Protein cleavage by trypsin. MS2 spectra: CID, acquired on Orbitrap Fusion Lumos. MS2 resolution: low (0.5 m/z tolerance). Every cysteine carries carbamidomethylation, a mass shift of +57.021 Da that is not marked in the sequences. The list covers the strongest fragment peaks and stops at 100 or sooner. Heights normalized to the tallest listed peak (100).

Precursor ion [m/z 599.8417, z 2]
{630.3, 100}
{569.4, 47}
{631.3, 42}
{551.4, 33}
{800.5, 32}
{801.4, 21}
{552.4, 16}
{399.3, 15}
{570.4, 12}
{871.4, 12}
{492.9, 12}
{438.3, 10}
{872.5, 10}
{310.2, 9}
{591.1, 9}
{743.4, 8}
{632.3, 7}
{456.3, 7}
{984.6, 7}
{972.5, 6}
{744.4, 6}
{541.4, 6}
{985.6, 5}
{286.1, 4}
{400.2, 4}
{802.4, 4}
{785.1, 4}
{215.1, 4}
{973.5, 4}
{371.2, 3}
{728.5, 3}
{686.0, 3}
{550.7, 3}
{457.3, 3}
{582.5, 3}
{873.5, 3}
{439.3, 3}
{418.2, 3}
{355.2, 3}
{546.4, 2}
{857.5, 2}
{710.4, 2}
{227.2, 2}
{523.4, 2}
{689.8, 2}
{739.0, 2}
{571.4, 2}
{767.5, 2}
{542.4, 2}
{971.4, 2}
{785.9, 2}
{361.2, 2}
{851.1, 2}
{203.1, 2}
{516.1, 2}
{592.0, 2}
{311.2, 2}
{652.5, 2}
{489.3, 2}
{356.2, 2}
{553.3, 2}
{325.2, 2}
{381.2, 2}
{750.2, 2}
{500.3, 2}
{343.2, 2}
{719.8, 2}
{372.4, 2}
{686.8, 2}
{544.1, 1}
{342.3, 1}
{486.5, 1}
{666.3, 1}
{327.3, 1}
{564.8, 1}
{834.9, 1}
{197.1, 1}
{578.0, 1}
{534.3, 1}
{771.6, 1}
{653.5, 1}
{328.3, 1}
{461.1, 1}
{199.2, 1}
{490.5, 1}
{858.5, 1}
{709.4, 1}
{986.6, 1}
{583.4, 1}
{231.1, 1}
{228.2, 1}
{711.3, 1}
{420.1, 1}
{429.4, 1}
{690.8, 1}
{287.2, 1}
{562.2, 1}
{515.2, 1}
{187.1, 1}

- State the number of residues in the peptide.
  A total of 12 residues.

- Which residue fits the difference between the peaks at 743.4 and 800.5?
  The two peaks differ by 57.1; this matches glycine (G), residue mass 57.0.

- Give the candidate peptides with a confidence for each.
  ITIAGIPDSVGR
Estimated confidence: 99%

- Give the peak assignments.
  b3-H2O 310.2, a4 371.2, b4 399.3, y4 418.2, b5-H2O 438.3, b5 456.3, b5 13C 457.3, y10^2 492.9, a6 541.4, b6-H2O 551.4, b6-H2O 13C 552.4, b6 569.4, b6 13C 570.4, parent-H2O^2 591.1, y6 630.3, y6 13C 631.3, y7 743.4, y8 800.5, y8 13C 801.4, y9 871.4, y10 984.6, y10 13C 985.6

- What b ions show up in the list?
  b4, b5 and b6.